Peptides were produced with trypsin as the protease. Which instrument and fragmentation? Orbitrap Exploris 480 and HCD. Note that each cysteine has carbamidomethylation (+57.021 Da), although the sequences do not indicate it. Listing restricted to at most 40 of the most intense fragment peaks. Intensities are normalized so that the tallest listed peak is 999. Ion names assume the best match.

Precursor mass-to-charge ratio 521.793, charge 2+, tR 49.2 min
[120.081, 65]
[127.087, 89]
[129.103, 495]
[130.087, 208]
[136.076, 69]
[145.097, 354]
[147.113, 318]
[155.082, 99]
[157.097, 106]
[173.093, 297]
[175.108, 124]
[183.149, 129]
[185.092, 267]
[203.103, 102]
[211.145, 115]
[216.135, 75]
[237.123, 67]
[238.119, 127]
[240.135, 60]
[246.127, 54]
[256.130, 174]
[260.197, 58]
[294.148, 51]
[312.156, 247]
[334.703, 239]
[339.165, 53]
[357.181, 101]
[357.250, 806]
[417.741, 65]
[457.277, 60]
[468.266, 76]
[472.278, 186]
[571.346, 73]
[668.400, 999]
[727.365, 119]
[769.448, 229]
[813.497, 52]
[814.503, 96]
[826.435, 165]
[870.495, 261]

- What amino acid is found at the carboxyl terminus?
  K = lysine.

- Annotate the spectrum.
  y1-18 129.103, y1-17 130.087, a2 145.097, y1 147.113, b2-18 155.082, b2 173.093, TT-28 internal 175.108, PI-28 internal 183.149, TT-18 internal 185.092, TT internal 203.103, PI internal 211.145, b3-18 256.130, y2 260.197, PVD internal 312.156, y6(2+) 334.703, b4-18 357.181, y3 357.250, y4 472.278, y5 571.346, y6 668.400, y7 769.448, y8 870.495

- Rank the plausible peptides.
  ATTTPVDPIK
Certainty: confident, 99%
Other candidates: none close

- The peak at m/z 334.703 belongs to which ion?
  m/z 334.703: y6(2+), the last 6 residues (PVDPIK), charge 2+.

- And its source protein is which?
  Menorin-like domain-containing protein (A0A8R1WPG5), residues 144 to 153 (other genes whose proteins hold it: 1).